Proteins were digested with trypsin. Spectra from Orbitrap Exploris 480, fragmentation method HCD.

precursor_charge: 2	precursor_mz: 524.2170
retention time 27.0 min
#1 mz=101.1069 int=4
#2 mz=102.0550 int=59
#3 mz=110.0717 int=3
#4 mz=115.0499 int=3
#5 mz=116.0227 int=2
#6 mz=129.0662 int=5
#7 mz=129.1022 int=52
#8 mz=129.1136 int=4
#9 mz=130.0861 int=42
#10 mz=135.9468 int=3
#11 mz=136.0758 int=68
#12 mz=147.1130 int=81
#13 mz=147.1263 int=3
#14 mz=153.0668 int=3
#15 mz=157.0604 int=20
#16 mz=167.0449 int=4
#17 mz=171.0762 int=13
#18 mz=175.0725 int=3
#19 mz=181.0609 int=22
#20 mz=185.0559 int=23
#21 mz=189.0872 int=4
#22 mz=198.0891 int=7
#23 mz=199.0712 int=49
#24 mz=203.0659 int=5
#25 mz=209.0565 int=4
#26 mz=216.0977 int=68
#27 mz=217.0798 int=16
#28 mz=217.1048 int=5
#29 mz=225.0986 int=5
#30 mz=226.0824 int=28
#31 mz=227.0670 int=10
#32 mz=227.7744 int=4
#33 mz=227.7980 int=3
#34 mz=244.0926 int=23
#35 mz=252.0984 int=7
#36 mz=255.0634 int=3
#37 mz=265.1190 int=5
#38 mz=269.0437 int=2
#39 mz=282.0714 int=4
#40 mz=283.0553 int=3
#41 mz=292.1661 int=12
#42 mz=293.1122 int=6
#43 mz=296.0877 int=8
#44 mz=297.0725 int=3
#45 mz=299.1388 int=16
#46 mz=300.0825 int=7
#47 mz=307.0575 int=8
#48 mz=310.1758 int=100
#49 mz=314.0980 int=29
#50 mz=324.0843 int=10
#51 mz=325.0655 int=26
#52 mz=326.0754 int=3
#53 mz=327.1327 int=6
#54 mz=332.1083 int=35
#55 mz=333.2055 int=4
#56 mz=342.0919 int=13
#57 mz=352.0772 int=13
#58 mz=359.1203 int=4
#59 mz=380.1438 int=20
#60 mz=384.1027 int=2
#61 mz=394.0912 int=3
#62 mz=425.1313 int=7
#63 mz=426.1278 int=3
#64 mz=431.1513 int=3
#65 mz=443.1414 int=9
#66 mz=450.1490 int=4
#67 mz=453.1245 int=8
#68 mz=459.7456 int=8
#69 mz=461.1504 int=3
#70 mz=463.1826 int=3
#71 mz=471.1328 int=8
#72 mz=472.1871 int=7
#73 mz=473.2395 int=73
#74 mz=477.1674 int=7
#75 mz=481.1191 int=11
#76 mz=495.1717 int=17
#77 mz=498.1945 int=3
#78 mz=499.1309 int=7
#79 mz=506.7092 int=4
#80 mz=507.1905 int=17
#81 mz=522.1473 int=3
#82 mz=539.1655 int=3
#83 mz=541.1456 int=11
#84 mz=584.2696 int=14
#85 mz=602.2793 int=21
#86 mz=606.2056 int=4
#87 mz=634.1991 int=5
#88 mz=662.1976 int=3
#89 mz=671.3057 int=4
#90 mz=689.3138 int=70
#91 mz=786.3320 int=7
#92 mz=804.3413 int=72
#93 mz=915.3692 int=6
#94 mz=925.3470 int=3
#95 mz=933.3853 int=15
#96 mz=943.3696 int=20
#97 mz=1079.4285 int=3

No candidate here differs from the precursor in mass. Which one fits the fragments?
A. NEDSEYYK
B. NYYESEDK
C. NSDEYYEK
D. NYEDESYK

Choose A, NEDSEYYK. Matched b and y fragment ions: 9 for A, 2 for B, 3 for C and 3 for D.

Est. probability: 99%
Peak labels:
147.11	y1
310.18	y2
473.24	y3
602.28	y4
689.31	y5
804.34	y6
933.39	y7
244.09	b2
359.12	b3
129.10	y1-H2O
130.09	y1-NH3
292.17	y2-H2O
584.27	y4-H2O
671.31	y5-H2O
786.33	y6-H2O
915.37	y7-H2O
226.08	b2-H2O
227.07	b2-NH3
342.09	b3-NH3
216.10	a2
175.07	DS-CO internal
185.06	DS-H2O internal
189.09	SE-CO internal
199.07	SE-H2O internal
203.07	DS internal
217.08	SE internal
265.12	EY-CO internal
293.11	EY internal
299.14	YY-CO internal
314.10	EDS-H2O internal
327.13	YY internal
332.11	EDS internal
380.14	SEY internal
461.15	EDSE internal
495.17	DSEY internal
101.11	Imm-K
102.06	Imm-E
136.08	Imm-Y